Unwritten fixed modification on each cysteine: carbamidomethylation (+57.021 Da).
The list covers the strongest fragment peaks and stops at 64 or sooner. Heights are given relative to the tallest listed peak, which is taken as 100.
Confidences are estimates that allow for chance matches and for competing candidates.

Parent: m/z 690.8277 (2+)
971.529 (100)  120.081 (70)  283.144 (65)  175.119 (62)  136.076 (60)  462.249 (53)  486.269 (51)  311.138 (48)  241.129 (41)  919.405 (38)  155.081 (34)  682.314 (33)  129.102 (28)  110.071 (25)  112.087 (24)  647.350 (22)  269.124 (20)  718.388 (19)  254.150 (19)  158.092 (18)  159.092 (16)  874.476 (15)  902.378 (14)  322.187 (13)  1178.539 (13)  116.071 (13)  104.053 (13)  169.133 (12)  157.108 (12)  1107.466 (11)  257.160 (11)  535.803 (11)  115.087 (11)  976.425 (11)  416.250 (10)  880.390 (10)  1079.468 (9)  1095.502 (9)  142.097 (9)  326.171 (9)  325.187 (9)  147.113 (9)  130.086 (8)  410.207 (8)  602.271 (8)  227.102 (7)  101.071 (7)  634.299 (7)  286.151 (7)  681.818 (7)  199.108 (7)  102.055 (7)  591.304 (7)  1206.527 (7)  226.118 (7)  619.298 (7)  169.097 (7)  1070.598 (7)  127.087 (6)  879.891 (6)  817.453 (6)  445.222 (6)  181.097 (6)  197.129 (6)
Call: REWFQGDGMVR [firm]
Modified residues: none | Error: +0.3 ppm | Share of listed intensity explained: 41% | Backbone bonds with an ion: 7 of 10
Ion assignments:
971.529 (100)(?)  120.081 (70)(imm. F)  283.144 (65)(?)  175.119 (62)(y_1)  136.076 (60)(?)  462.249 (53)(y_4)  486.269 (51)(?)  311.138 (48)(?)  241.129 (41)(?)  919.405 (38)(b_7)  155.081 (34)(?)  682.314 (33)(p-NH3 2+)  129.102 (28)(?)  110.071 (25)(?)  112.087 (24)(imm. R-NH3)  647.350 (22)(?)  269.124 (20)(b_2-NH3)  718.388 (19)(?)  254.150 (19)(?)  158.092 (18)(y_1-NH3)  159.092 (16)(imm. W)  874.476 (15)(?)  902.378 (14)(b_7-NH3)  322.187 (13)(?)  1178.539 (13)(a_10)  116.071 (13)(?)  104.053 (13)(imm. M)  169.133 (12)(?)  157.108 (12)(y_1-H2O)  1107.466 (11)(b_9)  257.160 (11)(y_2-NH3)  535.803 (11)(?)  115.087 (11)(?)  976.425 (11)(b_8)  416.250 (10)(?)  880.390 (10)(?)  1079.468 (9)(a_9)  1095.502 (9)(y_9)  142.097 (9)(?)  326.171 (9)(?)  325.187 (9)(?)  147.113 (9)(?)  130.086 (8)(?)  410.207 (8)(?)  602.271 (8)(b_4-NH3)  227.102 (7)(?)  101.071 (7)(imm. Q)  634.299 (7)(y_6)  286.151 (7)(b_2)  681.818 (7)(p-H2O 2+)  199.108 (7)(?)  102.055 (7)(imm. E)  591.304 (7)(a_4)  1206.527 (7)(b_10)  226.118 (7)(?)  619.298 (7)(b_4)  169.097 (7)(?)  1070.598 (7)(?)  127.087 (6)(?)  879.891 (6)(?)  817.453 (6)(?)  445.222 (6)(y_4-NH3)  181.097 (6)(?)  197.129 (6)(?)

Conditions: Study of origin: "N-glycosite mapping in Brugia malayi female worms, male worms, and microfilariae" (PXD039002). Organism of origin: Brugia malayi. Recorded for this sample: material: whole worms; time: adult male; treatment: PNGase F deglycosylation in 18O water; extract: total tryptic peptides (no enrichment). Digest: trypsin. The peptides were measured on Q Exactive.